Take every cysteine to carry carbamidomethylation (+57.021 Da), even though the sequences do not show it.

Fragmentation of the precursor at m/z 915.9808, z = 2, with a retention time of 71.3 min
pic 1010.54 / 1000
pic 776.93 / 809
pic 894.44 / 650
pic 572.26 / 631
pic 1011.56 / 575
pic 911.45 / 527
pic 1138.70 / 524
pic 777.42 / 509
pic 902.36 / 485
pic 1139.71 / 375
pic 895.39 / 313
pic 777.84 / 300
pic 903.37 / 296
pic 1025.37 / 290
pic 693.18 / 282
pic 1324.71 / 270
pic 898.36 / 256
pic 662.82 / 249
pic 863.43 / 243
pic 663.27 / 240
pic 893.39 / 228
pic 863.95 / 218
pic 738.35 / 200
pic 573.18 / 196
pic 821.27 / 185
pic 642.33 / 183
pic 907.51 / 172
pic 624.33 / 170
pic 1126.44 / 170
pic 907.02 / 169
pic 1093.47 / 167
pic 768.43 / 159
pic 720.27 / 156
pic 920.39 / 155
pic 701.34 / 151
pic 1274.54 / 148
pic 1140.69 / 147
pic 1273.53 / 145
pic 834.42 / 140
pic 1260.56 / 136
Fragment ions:
mz,ion
572.26,y5+
701.34,y6+ +E
911.45,y8+ +PL
1010.54,y9+ +V
1138.70,y10+ +K
1324.71,y12+ +GE
662.82,y12++
720.27,y13++ +D
776.93,y14++ +I
834.42,y15++ +D
693.18,b6+
821.27,b7+ +K
920.39,b8+ +V
894.44,y8-NH3+
902.36,b8-H2O+
907.02,p-H2O++
573.18,y5+ isotope
895.39,y8-NH3+ isotope
1011.56,y9+ isotope
1139.71,y10+ isotope
What it could be:
  YDIDGEKVPLEVALNR - secure, 99%
Mods: none
Elemental formula: C81H131N21O27
Backbone bonds with an ion: 9 of 15
Measured neutral mass: 1829.947 Da
Stretches of unproven order: G5-E6, P9-L10, V12-R16

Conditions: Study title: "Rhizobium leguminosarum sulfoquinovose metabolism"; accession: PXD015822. The sample material stems from Rhizobium cf. leguminosarum. Experimental condition: material: whole cell lysate; treatment: sulfoquinovose. Protease for the digest: trypsin. Run on LTQ Orbitrap Elite, fragmented with CID. Fragments were measured at unit resolution, so match them within 0.5 m/z.